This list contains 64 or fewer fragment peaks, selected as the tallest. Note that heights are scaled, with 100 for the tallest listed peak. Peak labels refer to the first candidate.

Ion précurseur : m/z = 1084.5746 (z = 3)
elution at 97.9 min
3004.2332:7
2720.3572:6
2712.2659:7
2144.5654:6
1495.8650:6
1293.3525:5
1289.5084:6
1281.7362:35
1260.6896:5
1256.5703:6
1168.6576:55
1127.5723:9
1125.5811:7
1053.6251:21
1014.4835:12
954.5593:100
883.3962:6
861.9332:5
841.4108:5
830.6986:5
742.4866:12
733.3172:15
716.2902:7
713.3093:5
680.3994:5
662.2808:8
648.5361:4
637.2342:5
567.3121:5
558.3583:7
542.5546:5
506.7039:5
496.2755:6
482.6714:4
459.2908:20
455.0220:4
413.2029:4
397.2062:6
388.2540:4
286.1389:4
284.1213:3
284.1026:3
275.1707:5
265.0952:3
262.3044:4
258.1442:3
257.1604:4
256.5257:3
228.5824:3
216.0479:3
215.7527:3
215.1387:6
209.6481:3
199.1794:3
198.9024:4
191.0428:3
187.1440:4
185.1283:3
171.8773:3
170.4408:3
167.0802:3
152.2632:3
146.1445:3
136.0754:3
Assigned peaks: 275.17: y2, 388.25: y3, 459.29: y4, 558.36: y5, 742.49: y7, 954.56: y9, 1053.63: y10, 1168.66: y11, 1281.74: y12, 1495.87: y14, 662.28: b6, 733.32: b7, 1014.48: b10, 1127.57: b11, 257.16: y2-H2O, 258.14: y2-NH3, 716.29: b7-NH3, 883.40: b9-H2O, 185.13: int. AL, 187.14: int. TL-CO, 215.14: int. TL, 284.12: int. PDA, 397.21: int. PDAL, 496.28: int. PDALV, 567.31: int. PDALVA
Best candidate: GTLNEM[Oxidation]APALINGESELTLLDVPDALVALQK (confidence 90%)
Modified residues: oxidation on M6; Elemental formula: C142H239N35O49S; Mass error: +0.4 ppm; Share of listed intensity explained: 68%; Bonds covered: 14 of 30; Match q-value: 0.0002; Source protein: ABC transporter substrate-binding protein (THSYN_11015, A0A2K8U8Q8); Location: 214-244; Neutral mass: 3250.702 Da; Order taken from the database: G1-M6, P8-L10, N12-L17, T18-L19, P23-D24, A25-L26, Q30-K31

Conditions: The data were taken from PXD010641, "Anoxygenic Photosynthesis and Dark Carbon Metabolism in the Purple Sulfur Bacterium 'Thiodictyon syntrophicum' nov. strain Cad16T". The sample was obtained from Candidatus Thiodictyon syntrophicum str. Cad16. Purple sulfur bacterium str. Cad16T cultures were incubated in dialysis bags in the Lake Cadagno chemocline for three months. Samples were taken during day (light) and night (dark) to compare the proteome by label-free quantitative proteomics. Sample conditions: strain: Cad16T; genome: GCA_002813775.1; material: cells from in situ dialysis bag culture; medium: autotrophic Pfennig's medium II; setting: Lake Cadagno chemocline, in situ. Protein cleavage by trypsin. Mass spectrometer Q Exactive, fragmentation HCD.